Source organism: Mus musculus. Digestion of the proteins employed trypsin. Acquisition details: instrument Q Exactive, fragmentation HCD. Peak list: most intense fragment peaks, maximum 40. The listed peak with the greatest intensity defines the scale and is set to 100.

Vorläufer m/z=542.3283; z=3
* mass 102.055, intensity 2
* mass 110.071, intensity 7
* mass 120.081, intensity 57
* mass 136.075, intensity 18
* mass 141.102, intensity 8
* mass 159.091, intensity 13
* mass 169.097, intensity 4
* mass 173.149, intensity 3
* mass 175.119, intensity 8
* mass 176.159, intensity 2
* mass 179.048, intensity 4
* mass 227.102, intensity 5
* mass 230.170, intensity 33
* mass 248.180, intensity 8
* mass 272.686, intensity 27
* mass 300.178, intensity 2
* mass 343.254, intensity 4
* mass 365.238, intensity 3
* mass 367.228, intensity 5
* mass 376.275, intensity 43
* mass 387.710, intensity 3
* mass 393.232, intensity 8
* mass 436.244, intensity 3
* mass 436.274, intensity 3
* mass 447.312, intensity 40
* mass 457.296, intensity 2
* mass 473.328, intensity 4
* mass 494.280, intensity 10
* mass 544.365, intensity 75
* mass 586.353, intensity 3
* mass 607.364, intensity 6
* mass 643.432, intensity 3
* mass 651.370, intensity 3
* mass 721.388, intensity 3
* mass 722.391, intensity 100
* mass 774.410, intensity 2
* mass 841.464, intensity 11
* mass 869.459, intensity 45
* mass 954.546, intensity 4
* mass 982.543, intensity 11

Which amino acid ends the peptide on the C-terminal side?
The residue is lysine (K).

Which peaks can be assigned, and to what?
120.081: Imm-F
136.075: Imm-Y
141.102: int PA-CO
169.097: int PA
230.170: intact tag
272.686: y3²⁺
365.238: a1
376.275: y1
393.232: b1
447.312: y2
494.280: b2
544.365: y3
607.364: b3
643.432: y4
722.391: b4
841.464: a5
869.459: b5
954.546: a6
982.543: b6

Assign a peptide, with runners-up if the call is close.
(tmt)-YTLDFLVPAK(tmt)
ID confidence: 99%

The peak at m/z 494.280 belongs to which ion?
Ion b2 is the peak at m/z 494.280: the first 2 residues (YT), charge 1+.